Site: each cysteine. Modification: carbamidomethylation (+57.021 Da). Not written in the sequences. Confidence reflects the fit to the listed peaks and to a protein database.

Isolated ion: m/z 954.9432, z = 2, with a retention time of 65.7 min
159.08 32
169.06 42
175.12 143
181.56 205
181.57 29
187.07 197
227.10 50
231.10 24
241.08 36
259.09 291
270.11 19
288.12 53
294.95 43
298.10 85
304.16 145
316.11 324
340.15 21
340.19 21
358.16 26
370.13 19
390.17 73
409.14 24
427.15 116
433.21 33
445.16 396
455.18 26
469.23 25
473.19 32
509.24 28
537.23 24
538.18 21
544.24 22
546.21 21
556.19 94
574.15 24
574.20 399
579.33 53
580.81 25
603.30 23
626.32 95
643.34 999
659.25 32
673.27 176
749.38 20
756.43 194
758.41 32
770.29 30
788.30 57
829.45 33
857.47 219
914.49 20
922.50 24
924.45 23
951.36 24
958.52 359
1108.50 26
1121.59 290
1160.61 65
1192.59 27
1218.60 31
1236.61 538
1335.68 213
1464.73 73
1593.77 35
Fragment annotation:
* 175.12 = y1
* 304.16 = y2
* 433.21 = y3
* 643.34 = y5
* 756.43 = y6
* 857.47 = y7
* 958.52 = y8
* 1121.59 = y9
* 1236.61 = y10
* 1335.68 = y11
* 1464.73 = y12
* 1593.77 = y13
* 187.07 = b2
* 316.11 = b3
* 445.16 = b4
* 574.20 = b5
* 673.27 = b6
* 788.30 = b7
* 951.36 = b8
* 626.32 = y5-17
* 1218.60 = y10-18
* 169.06 = b2-18
* 298.10 = b3-18
* 427.15 = b4-18
* 556.19 = b5-18
* 770.29 = b7-18
* 159.08 = a2
* 288.12 = a3
* 546.21 = a5
* 231.10 = int. EE-28
* 241.08 = int. EE-18
* 259.09 = int. EE
* 340.15 = int. EEV-18
* 340.19 = int. PLE
* 358.16 = int. EEV
* 469.23 = int. PLEE
* 473.19 = int. EEVD
Putative peptide: [Acetyl]-SGEEEVDYTTLPLEER
Probability correct: 99%
Close rivals: -
PTMs: acetylation on the N-terminus | Theoretical neutral mass: 1907.8636 Da | Mass error: +4.3 ppm | Matched intensity: 85% | Protein's organism: Saccharomyces cerevisiae | Measured neutral mass: 1907.872 Da | Residues whose order the peaks leave open: S1-G2, P12-L13

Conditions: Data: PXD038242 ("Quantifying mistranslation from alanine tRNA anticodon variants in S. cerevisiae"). Derived from Saccharomyces cerevisiae. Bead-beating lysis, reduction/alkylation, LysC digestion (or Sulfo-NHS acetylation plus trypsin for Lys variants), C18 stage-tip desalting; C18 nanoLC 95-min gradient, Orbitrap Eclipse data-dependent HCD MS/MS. Experimental condition: material: cells; medium: medium lacking leucine and uracil. Protease: trypsin. The mass spectrometer used was Orbitrap Eclipse, with HCD as the fragmentation method.